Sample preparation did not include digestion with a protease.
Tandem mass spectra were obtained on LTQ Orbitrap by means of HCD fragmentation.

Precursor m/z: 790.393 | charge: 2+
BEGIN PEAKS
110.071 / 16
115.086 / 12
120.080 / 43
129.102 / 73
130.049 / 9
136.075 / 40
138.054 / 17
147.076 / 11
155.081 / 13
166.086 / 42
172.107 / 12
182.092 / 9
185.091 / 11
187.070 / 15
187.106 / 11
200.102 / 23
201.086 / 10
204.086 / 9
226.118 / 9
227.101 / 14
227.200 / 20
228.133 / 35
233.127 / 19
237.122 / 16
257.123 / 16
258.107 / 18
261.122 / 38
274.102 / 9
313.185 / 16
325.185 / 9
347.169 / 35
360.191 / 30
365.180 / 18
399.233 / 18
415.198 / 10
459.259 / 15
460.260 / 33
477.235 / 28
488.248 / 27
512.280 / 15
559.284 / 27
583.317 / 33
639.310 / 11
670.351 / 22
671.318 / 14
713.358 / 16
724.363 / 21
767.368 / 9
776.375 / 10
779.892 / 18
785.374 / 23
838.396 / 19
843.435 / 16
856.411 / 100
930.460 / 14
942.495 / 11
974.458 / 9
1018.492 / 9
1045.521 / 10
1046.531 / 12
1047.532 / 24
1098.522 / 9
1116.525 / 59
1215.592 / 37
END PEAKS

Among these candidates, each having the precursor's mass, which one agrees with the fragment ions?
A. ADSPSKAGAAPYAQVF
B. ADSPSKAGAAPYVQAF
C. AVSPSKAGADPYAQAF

Option: B; peptide: ADSPSKAGAAPYVQAF. The b and y ion matches total 8 for A, 11 for B and 4 for C.

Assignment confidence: secure, 99%
Assignments:
| m/z | ion |
|---|---|
| 856.411 | b10 |
| 1116.525 | b12 |
| 120.080 | immonium F |
| 166.086 | y1 |
| 136.075 | immonium Y |
| 1215.592 | b13 |
| 347.169 | y3-H2O |
| 360.191 | internal PYV |
| 477.235 | b11(2+) |
| 488.248 | internal PYVQ |
| 559.284 | internal PYVQA |
| 785.374 | b9 |
| 200.102 | internal AGA |
| 724.363 | y6 |
| 838.396 | b10-H2O |
| 365.180 | y3 |
| 237.122 | y2 |
| 313.185 | internal PSK |
| 187.070 | b2 |
| 512.280 | internal PSKAGA |
| 639.310 | b7-H2O |
| 274.102 | b3 |
| 767.368 | b9-H2O |
| 1098.522 | b12-H2O |